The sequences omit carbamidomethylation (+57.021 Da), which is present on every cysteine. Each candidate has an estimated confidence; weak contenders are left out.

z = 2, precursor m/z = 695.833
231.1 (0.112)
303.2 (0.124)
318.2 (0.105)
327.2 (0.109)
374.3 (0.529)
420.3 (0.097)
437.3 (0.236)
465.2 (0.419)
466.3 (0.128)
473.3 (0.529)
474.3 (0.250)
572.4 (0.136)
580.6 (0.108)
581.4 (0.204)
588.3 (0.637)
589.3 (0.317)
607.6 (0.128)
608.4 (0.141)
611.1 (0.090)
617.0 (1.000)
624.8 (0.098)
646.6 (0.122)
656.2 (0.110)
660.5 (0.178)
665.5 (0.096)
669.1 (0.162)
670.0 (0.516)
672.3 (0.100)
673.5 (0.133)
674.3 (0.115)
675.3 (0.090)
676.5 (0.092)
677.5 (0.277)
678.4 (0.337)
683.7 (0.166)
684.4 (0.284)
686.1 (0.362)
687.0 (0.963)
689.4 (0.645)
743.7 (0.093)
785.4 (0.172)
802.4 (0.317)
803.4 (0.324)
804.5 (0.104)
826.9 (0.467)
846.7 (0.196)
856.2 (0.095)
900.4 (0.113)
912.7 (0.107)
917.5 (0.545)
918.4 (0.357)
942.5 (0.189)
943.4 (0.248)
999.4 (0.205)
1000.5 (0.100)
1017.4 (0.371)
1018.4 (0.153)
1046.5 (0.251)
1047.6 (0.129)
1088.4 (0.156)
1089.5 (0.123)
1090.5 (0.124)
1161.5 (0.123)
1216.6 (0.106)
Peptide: ASWEDLTDVAQR
Confidence: very high
Modifications: none
Molecular formula: C59H91N17O22
Calculated mass: 1389.6525 Da
Bonds covered: 11 of 11
Order not shown by the fragments: none
Annotation:
303.2,y2
327.2,b3-18
374.3,y3
473.3,y4
474.3,b4
588.3,y5
617.0,y10(2+)
660.5,y11(2+)
684.4,b6-18
687.0,prec-18(2+)
689.4,y6
785.4,b7-18
802.4,y7
803.4,b7
804.5,b7 13C
900.4,b8-18 or y8-17
917.5,y8
999.4,b9-18
1000.5,b9-18 13C
1017.4,b9
1018.4,b9 13C
1046.5,y9
1047.6,y9 13C
1088.4,b10
1089.5,b10 13C
1216.6,b11

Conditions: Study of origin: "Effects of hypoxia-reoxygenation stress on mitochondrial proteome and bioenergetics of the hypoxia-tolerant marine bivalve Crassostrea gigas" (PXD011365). Source species: Magallana gigas. Recorded for this sample: material: gill mitochondria; extract: phosphoprotein-enriched mitochondrial proteins. The digesting enzyme was trypsin. Fragments were measured at unit resolution, so match them within 0.5 m/z.